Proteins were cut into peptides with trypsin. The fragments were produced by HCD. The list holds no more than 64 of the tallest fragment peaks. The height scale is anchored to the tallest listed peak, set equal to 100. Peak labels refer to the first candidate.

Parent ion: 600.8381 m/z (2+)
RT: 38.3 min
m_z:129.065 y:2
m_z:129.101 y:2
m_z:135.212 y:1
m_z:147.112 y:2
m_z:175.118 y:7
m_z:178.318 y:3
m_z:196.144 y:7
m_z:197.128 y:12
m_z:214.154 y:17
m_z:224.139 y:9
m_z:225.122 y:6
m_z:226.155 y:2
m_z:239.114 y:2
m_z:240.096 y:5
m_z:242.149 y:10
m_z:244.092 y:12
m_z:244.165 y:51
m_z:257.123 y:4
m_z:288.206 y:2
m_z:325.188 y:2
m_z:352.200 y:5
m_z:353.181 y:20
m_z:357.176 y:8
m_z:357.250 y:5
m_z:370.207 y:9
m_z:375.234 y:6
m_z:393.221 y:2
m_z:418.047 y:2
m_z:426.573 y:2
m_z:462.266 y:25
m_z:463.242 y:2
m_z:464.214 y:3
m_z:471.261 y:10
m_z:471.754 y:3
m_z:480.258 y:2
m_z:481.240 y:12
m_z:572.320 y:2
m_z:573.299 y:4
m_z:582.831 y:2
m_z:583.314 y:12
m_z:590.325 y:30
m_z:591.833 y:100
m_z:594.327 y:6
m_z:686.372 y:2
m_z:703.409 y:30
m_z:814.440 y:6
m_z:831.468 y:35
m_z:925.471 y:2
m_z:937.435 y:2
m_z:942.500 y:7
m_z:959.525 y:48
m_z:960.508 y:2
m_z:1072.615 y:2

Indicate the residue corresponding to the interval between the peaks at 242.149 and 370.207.
Observed difference: 128.058. Matching residue: glutamine (Q). Residue mass: 128.059.

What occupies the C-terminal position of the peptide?
R, that is, arginine.

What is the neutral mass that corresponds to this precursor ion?
1199.662 Da, i.e. (m/z − 1.00728) × 2.

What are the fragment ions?
ion	m/z
y1	175.118
y2	288.206
y3	375.234
y4	462.266
y5	590.325
y6	703.409
y7	831.468
y8	959.525
y9	1072.615
b2	242.149
b3	370.207
y5-H2O	572.320
y5-NH3	573.299
y7-NH3	814.440
y8-NH3	942.500
y8-H2O++	471.261
y8-NH3++	471.754
b2-H2O	224.139
b2-NH3	225.122
b3-H2O	352.200
b3-NH3	353.181
b4-NH3	481.240
b5-NH3	594.327
a2	214.154
precursor-H2O++	591.833
int(QQ)	257.123

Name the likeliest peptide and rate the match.
QLQQLQSSIR [99%]

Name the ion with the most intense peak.
For m/z 591.833, the assignment is precursor-H2O++: the whole peptide after loss of water.